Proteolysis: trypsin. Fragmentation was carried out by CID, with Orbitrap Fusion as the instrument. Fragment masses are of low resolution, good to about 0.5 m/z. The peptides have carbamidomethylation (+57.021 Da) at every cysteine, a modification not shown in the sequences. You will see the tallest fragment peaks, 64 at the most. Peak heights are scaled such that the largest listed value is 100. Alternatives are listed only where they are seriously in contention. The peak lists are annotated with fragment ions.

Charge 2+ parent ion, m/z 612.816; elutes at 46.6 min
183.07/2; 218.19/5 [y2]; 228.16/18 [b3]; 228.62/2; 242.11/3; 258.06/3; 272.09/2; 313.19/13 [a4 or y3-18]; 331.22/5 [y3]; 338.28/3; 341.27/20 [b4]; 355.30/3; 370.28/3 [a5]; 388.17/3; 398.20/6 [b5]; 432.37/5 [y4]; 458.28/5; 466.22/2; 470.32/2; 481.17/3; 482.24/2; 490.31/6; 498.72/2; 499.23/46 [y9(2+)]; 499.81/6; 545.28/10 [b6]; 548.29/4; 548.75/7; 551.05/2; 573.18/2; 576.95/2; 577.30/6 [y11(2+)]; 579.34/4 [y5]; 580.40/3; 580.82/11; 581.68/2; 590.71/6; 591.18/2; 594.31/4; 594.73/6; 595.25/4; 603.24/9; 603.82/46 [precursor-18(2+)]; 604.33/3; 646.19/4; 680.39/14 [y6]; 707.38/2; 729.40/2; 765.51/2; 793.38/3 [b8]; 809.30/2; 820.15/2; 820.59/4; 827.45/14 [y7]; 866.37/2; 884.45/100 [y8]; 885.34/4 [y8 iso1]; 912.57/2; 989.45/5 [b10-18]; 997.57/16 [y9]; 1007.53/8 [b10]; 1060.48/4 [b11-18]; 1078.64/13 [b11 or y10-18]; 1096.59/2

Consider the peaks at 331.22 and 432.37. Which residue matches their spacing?
Observed 101.15, residue mass 101.05, matched to threonine (T).

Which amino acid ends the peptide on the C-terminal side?
Residue: lysine (K).

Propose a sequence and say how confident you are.
AGVIGM[Oxidation]TM[Oxidation]TLAK [0.99]

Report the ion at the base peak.
The signal at m/z 884.45 is annotated y8: the last 8 residues (GMTMTLAK), charge 1+.

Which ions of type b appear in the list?
b3, b4, b5, b6, b8 and b10.

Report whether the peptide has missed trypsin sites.
None were missed.

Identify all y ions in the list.
y2, y3, y4, y5, y6, y7, y8, y9 and y11.